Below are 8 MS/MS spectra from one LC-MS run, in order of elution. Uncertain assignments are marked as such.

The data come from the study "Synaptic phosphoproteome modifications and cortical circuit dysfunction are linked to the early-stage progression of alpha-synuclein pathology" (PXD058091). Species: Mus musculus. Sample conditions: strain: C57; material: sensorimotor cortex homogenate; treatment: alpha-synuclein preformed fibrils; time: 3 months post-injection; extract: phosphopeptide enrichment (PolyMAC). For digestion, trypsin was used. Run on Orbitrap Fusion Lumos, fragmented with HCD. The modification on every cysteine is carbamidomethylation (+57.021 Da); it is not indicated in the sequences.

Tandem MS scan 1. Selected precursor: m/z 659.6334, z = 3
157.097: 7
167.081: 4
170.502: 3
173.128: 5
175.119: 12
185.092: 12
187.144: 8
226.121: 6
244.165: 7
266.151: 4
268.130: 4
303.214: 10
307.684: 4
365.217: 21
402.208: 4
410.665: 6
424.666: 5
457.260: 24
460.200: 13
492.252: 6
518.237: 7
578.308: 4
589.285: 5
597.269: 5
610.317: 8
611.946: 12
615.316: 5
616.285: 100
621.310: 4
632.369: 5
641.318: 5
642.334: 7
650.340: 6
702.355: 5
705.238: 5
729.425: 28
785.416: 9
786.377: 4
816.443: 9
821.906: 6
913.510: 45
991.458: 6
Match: TS[+79.9663]SKESS[+79.9663]PVPSPTLDRK picked at isotope +1 (unlikely); else T[+79.9663]SSKESS[+79.9663]PVPSPTLDRK picked at isotope +1 (unlikely); else TSS[+79.9663]KESS[+79.9663]PVPSPTLDRK picked at isotope +1 (unlikely); else TSSKES[+79.9663]S[+79.9663]PVPSPTLDRK picked at isotope +1 (unlikely)
Neutral mass: 1975.878 Da (M+1 peak)
Peaks accounted for for the leading candidate: 303.214 y2; 307.684 y5-H2O^2+; 365.217 y6^2+; 457.260 y8^2+; 632.369 y5; 729.425 y6; 913.510 y8

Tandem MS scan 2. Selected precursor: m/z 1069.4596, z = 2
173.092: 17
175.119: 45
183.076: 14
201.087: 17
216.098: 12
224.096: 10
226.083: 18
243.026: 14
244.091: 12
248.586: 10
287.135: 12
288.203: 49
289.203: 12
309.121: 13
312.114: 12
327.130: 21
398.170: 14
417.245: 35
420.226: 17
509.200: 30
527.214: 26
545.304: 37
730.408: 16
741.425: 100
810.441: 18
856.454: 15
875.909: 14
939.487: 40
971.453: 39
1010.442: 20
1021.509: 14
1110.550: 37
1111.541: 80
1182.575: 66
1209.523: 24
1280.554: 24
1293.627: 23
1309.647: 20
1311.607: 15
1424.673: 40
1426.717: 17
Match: EAENTANQAGNES[+79.9663]PVQELR picked at isotope +1 (probable)
PTMs: phosphorylation on S13 | Monoisotopic mass: 2135.9121 Da | Bonds covered: 6 of 18 | Neutral mass: 2136.905 Da (M+1 peak)
Peaks accounted for: 173.092 a2; 175.119 y1; 183.076 b2-H2O; 201.087 b2; 216.098 internal NT; 226.083 internal EN-H2O; 244.091 internal EN; 287.135 internal NTA; 288.203 y2; 417.245 y3; 527.214 b5-H2O; 545.304 y4; 741.425 y6; 810.441 y7-H3PO4; 939.487 y8-H3PO4; 1110.550 y10-H3PO4; 1309.647 y12-H3PO4

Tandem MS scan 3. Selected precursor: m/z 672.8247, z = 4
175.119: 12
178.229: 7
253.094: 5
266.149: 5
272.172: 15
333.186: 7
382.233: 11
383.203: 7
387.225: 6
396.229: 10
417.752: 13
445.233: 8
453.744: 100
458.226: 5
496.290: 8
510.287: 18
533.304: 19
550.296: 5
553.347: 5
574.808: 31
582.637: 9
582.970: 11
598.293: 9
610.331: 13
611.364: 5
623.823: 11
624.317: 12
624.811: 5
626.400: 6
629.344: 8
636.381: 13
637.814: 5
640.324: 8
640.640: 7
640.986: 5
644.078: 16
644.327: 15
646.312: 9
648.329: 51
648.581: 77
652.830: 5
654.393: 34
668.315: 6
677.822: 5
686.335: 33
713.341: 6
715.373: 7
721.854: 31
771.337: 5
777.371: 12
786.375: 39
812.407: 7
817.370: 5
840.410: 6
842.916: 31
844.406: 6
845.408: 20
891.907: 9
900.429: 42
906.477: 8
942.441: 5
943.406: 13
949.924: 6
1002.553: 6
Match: RPVVTTHDLEAPSRAN[+0.9840]S[+79.9663]QDSLASR (possible); else RPVVTTHDLEAPSRANS[+79.9663]Q[+0.9840]DSLASR (unlikely)
Neutral mass: 2687.270 Da
Peaks accounted for for the leading candidate: 175.119 y1; 253.094 internal HD; 333.186 y3; 387.225 b7-H2O^2+; 396.229 b7^2+; 445.233 b8-NH3^2+; 453.744 b8^2+; 510.287 b9^2+; 533.304 y5; 553.347 b5; 574.808 b10^2+; 582.637 b16^3+; 582.970 b16^3+ isotope; 610.331 b11^2+; 626.400 a6; 636.381 b6-H2O; 637.814 y12-H3PO4^2+; 648.329 y6; 654.393 b6; 668.315 precursor-H2O^4+; 686.335 y13-H3PO4^2+; 721.854 y14-H3PO4^2+; 786.375 y15-H3PO4^2+; 842.916 y16-H3PO4^2+; 845.408 y8-H3PO4; 891.907 y16^2+; 900.429 y17-H3PO4^2+; 906.477 b8; 943.406 y8; 1002.553 b9-NH3

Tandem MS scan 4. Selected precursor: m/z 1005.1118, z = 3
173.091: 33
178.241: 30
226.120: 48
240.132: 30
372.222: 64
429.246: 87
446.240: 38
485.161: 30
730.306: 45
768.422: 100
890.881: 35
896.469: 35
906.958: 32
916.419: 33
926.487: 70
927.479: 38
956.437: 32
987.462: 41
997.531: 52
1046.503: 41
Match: S[+79.9663]KDKWSTDQEDGSDQDLAGTPELGPQK picked at isotope +1 (unlikely); else SKDKWSTDQEDGS[+79.9663]DQDLAGTPELGPQK picked at isotope +1 (unlikely); else SKDKWS[+79.9663]TDQEDGSDQDLAGTPELGPQK picked at isotope +1 (unlikely); else SKDKWST[+79.9663]DQEDGSDQDLAGTPELGPQK picked at isotope +1 (unlikely)
Neutral mass: 3012.314 Da (M+1 peak)
Peaks accounted for for the leading candidate: 226.120 internal PQ; 372.222 y3; 429.246 y4; 768.422 y7; 926.487 y9; 997.531 y10

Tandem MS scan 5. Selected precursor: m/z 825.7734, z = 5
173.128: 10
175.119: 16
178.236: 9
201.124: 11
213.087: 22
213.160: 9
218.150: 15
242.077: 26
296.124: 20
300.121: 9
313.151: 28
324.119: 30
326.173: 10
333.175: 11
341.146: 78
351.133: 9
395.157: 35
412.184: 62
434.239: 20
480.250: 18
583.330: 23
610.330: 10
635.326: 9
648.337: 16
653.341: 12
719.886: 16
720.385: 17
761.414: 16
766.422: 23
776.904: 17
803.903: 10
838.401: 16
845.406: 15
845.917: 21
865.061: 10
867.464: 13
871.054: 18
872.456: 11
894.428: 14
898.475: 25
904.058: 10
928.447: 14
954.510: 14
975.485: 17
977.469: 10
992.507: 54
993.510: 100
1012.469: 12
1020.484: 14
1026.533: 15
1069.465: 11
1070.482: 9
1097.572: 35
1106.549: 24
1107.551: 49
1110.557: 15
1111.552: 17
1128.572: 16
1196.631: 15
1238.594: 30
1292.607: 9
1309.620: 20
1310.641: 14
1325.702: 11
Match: RPPSQSLTSSSLSSPDIFDS[+79.9663]PS[+79.9663]PEEDKEEHISLAHR picked at isotope +2 (likely); else RPPSQSLTSSSLSS[+79.9663]PDIFDSPS[+79.9663]PEEDKEEHISLAHR picked at isotope +2 (unlikely)
Neutral mass: 4123.831 Da (M+2 peak)
Peaks accounted for for the leading candidate: 175.119 y1; 434.239 b8^2+; 583.330 y5; 610.330 y10^2+; 635.326 b6-H2O; 653.341 b6; 766.422 b7; 845.406 y14^2+; 867.464 b8; 928.447 y16-H3PO4^2+; 954.510 b9; 1069.465 y18-H3PO4^2+; 1110.557 b11-H2O; 1111.552 b11-NH3; 1128.572 b11

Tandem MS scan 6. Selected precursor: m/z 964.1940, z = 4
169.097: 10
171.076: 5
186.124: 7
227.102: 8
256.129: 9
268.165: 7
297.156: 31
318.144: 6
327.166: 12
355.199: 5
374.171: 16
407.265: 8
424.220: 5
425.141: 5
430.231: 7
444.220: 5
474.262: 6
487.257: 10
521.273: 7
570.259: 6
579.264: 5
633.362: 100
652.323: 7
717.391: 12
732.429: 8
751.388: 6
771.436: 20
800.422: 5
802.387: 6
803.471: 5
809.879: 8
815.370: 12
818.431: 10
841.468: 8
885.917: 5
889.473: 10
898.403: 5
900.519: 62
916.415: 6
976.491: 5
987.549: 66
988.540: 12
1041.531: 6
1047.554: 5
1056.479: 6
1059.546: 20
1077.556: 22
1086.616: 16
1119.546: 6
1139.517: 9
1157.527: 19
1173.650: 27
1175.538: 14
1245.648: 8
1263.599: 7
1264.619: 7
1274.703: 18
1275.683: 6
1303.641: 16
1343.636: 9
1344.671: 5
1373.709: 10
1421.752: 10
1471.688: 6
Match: LSEMSVTLMRDPSMS[+79.9663]PLGAATLT[+79.9663]PSSTCPSLIEGR picked at isotope +1 (unlikely); else LSEMSVTLMRDPS[+79.9663]MS[+79.9663]PLGAATLTPSSTCPSLIEGR picked at isotope +1 (unlikely); else LSEMS[+79.9663]VTLMRDPSMS[+79.9663]PLGAATLTPSSTCPSLIEGR picked at isotope +1 (unlikely); else LSEMSVTLMRDPSMS[+79.9663]PLGAAT[+79.9663]LTPSSTCPSLIEGR picked at isotope +1 (unlikely)
Neutral mass: 3852.747 Da (M+1 peak)
Peaks accounted for for the leading candidate: 474.262 y4; 652.323 y12^2+; 771.436 y7; 1119.546 y10; 1263.599 b11; 1303.641 y12; 1343.636 b12-NH3

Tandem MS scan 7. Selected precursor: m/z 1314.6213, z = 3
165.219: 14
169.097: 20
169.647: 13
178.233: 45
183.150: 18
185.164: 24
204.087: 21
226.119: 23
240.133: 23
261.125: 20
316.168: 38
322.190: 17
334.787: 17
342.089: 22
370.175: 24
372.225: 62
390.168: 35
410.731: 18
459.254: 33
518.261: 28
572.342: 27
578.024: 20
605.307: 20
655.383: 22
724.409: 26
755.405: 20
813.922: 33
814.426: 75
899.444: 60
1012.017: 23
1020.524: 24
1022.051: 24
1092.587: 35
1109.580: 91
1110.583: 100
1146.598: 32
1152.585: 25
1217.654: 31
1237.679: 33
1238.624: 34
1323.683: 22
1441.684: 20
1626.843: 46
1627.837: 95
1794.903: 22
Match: VLYS[+79.9663]PIS[+79.9663]PLS[+79.9663]PGHALEPAFVPYEKPLPDDISPQK (possible)
Neutral mass: 3940.842 Da
Peaks accounted for: 185.164 a2; 316.168 internal PAF; 322.190 internal HAL; 372.225 y3; 390.168 internal PYE; 459.254 y4; 518.261 internal PYEK; 572.342 y5; 605.307 internal PGHALE; 655.383 b6-H3PO4; 813.922 y14^2+; 899.444 y8; 1012.017 y18-H2O^2+; 1109.580 y10; 1110.583 y10 isotope; 1237.679 y11; 1626.843 y14

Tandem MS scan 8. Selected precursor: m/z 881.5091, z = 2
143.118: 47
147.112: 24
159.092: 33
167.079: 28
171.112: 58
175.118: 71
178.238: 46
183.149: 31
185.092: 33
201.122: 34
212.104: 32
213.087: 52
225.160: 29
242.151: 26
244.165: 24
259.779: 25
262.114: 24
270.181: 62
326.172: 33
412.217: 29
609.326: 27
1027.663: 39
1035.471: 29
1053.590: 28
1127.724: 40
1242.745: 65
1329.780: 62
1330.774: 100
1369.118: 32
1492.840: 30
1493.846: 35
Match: AVVYSN[+0.9840]TIQSIIAIIR (likely); else AVVYSNTIQ[+0.9840]SIIAIIR (unlikely)
Neutral mass: 1761.004 Da
Peaks accounted for for the leading candidate: 143.118 a2; 171.112 b2; 175.118 y1; 270.181 b3; 1127.724 y10; 1242.745 y11; 1329.780 y12; 1330.774 y12 isotope; 1492.840 y13; 1493.846 y13 isotope